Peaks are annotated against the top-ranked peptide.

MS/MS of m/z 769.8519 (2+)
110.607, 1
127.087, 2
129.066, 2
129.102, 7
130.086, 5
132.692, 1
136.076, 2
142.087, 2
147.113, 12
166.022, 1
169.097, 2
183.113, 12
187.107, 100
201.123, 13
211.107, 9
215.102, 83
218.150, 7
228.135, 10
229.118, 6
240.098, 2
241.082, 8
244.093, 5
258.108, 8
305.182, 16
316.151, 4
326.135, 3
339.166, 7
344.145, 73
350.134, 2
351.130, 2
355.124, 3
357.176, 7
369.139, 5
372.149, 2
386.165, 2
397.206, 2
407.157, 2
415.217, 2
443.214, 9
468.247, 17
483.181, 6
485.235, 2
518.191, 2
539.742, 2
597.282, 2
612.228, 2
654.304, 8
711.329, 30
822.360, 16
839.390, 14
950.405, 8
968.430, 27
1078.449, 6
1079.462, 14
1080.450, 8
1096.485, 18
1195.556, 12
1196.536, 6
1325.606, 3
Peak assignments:
| m/z | ion |
|---|---|
| 147.113 | y1 |
| 218.150 | y2 |
| 305.182 | y3 |
| 468.247 | y4 |
| 597.282 | y5 |
| 654.304 | y6 |
| 711.329 | y7 |
| 839.390 | y8 |
| 968.430 | y9 |
| 1096.485 | y10 |
| 1195.556 | y11 |
| 215.102 | b2 |
| 344.145 | b3 |
| 443.214 | b4 |
| 129.102 | y1-H2O |
| 130.086 | y1-NH3 |
| 201.123 | y2-NH3 |
| 822.360 | y8-NH3 |
| 1079.462 | y10-NH3 |
| 539.742 | y10-H2O^2 |
| 326.135 | b3-H2O |
| 187.107 | a2 |
| 316.151 | a3 |
| 415.217 | a4 |
| 211.107 | int VE-H2O |
| 228.135 | int VQ |
| 229.118 | int VE |
| 240.098 | int QE-H2O |
| 244.093 | int GGE |
| 258.108 | int QE |
| 339.166 | int EVQ-H2O |
| 350.134 | int GEY |
| 357.176 | int EVQ |
| 372.149 | int EQGG |
| 386.165 | int QEQ |
| 407.157 | int GGEY |
| 485.235 | int VQEQ |
| 136.076 | Imm-Y |
Proposed peptide: DVEVQEQGGEYSAK
ID confidence: 0.99
Modifications: none
Elemental formula: C64H99N17O27
Calculated mass: 1537.6896 Da
Matched intensity: 87%
Bond coverage: 12 of 13
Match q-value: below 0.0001
Neutral mass: 1537.689 Da

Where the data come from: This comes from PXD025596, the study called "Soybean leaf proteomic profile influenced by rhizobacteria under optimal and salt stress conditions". The material is from Glycine max. Sample details: material: leaf; setting: growth chamber, vermiculite; time: 28 days after planting. Enzyme: trypsin. Acquisition was done on Q Exactive HF.